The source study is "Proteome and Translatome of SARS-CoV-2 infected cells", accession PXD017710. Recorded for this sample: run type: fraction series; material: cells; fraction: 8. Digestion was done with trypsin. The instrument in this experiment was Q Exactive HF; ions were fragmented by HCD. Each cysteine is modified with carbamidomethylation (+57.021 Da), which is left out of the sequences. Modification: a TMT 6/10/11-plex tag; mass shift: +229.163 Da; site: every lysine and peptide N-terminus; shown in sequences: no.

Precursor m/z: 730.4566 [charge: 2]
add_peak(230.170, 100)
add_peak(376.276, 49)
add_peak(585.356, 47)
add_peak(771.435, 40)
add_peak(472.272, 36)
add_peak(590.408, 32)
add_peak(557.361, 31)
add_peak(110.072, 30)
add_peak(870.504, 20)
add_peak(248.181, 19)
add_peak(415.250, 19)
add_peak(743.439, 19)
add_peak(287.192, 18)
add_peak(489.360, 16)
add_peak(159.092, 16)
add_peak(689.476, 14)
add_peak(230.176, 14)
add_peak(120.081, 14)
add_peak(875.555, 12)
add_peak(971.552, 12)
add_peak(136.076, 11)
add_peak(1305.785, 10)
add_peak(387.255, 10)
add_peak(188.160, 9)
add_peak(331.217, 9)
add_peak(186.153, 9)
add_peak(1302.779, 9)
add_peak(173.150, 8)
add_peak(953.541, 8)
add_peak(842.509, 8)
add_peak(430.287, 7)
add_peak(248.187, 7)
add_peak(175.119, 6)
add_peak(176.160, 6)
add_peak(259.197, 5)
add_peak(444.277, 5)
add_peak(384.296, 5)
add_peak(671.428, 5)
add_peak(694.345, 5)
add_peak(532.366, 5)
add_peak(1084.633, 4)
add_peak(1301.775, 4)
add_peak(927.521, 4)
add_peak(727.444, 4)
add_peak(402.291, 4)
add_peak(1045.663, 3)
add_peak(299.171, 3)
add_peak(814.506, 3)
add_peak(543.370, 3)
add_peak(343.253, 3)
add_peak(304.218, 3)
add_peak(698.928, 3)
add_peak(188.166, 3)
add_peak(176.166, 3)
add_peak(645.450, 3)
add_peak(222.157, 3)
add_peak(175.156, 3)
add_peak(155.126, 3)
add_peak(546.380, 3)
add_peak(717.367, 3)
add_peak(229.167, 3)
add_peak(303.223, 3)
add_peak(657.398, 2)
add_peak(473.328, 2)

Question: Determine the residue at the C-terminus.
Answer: Lysine, written K.

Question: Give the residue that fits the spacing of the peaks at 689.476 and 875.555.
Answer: The distance between the peaks is 186.079, which fits the residue mass of tryptophan (W), 186.079.

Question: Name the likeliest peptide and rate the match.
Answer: GQGLWVTLK (prob. 0.99)

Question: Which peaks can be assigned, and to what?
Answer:
* 159.092 = imm W
* 230.170 = intact tag
* 259.197 = a1
* 287.192 = b1
* 299.171 = QGL internal
* 376.276 = y1
* 387.255 = a2
* 415.250 = b2
* 444.277 = a3
* 472.272 = b3
* 489.360 = y2
* 557.361 = a4
* 585.356 = b4
* 590.408 = y3
* 689.476 = y4
* 743.439 = a5
* 771.435 = b5
* 842.509 = a6
* 870.504 = b6
* 875.555 = y5
* 953.541 = b7-H2O
* 971.552 = b7
* 1045.663 = y7
* 1084.633 = b8

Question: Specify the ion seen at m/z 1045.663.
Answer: The peak at m/z 1045.663 is assigned to y7, which represents the last 7 residues (GLWVTLK), charge 1+.

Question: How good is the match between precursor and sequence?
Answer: Calculated m/z 730.4555 implies an error of +1.5 ppm.

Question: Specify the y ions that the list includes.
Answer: y1, y2, y3, y4, y5 and y7.